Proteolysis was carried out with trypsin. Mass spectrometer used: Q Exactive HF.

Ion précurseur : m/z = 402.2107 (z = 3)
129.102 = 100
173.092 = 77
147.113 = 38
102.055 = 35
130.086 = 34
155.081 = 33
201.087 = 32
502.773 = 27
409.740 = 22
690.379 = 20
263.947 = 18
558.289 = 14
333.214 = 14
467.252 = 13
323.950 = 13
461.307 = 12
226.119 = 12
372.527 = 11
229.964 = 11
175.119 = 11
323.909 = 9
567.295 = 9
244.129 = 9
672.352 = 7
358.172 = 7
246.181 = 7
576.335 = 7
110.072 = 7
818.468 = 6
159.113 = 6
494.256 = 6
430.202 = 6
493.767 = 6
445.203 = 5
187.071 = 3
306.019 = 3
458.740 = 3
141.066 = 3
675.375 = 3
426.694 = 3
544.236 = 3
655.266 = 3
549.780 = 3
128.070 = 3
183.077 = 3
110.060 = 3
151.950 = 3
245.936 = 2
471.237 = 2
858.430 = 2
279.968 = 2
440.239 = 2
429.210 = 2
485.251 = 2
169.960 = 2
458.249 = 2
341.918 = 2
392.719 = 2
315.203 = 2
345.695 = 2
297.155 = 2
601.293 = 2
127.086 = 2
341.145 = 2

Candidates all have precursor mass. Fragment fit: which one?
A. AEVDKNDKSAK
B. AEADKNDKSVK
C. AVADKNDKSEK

Which one? B, AEADKNDKSVK. Matched b and y ions per candidate: 4 for A, 13 for B and 2 for C.

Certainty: near certain, 99%
Annotation:
| m/z | ion |
|---|---|
| 147.113 | y1 |
| 246.181 | y2 |
| 333.214 | y3 |
| 461.307 | y4 |
| 576.335 | y5 |
| 690.379 | y6 |
| 345.695 | y6^2+ |
| 818.468 | y7 |
| 409.740 | y7^2+ |
| 467.252 | y8^2+ |
| 502.773 | y9^2+ |
| 567.295 | y10^2+ |
| 201.087 | b2 |
| 129.102 | y1-18 |
| 130.086 | y1-17 |
| 315.203 | y3-18 |
| 458.249 | y8-18^2+ |
| 458.740 | y8-17^2+ |
| 493.767 | y9-18^2+ |
| 494.256 | y9-17^2+ |
| 558.289 | y10-18^2+ |
| 183.077 | b2-18 |
| 173.092 | a2 |
| 244.129 | a3 |
| 187.071 | int(AD) |
| 358.172 | int(DKN) |
| 429.210 | int(ADKN) |
| 445.203 | int(NDKS) |
| 102.055 | E immonium |